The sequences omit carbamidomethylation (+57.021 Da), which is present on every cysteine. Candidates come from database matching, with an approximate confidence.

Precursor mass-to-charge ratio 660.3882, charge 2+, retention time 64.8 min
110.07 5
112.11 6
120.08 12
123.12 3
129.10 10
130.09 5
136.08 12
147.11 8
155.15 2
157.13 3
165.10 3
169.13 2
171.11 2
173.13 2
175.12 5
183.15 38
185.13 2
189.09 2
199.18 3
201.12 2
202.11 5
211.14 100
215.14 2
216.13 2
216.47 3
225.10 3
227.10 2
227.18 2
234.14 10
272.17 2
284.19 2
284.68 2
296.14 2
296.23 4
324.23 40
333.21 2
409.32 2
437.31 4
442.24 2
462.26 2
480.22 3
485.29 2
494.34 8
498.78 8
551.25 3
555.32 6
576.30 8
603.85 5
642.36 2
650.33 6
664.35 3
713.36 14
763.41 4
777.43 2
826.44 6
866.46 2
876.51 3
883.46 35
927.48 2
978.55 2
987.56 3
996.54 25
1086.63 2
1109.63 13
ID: (+26)-LAILGIHNEVSK
Conf.: 0.70
Neutral mass: 1318.762 Da
Assignments: imm H (110.07); a1 (112.11); y1-H2O (129.10); y1-NH3 (130.09); y1 (147.11); int(AI-CO) (157.13); int(LG) (171.11); a2 (183.15); int(AI) (185.13); int(IL-CO) (199.18); b2 (211.14); y2-H2O (216.13); int(IL) (227.18); y2 (234.14); a3 (296.23); b3 (324.23); y3 (333.21); a4 (409.32); b4 (437.31); y8++ (442.24); y4 (462.26); int(HNEV) (480.22); b5 (494.34); y9++ (498.78); y10++ (555.32); y5 (576.30); y6 (713.36); y7 (826.44); y8 (883.46); b9 (987.56); y9 (996.54); b10 (1086.63); y10 (1109.63)

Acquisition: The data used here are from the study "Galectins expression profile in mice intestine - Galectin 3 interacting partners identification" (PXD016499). The specimen is from Mus musculus. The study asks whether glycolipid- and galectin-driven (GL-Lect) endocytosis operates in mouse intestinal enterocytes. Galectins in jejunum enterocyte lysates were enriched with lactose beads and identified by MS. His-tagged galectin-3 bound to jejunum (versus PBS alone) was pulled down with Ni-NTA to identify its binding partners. Conditions of this sample: strain: C57BL/6; material: jejunum enterocytes. Protease for the digest: trypsin. Fragmented using HCD.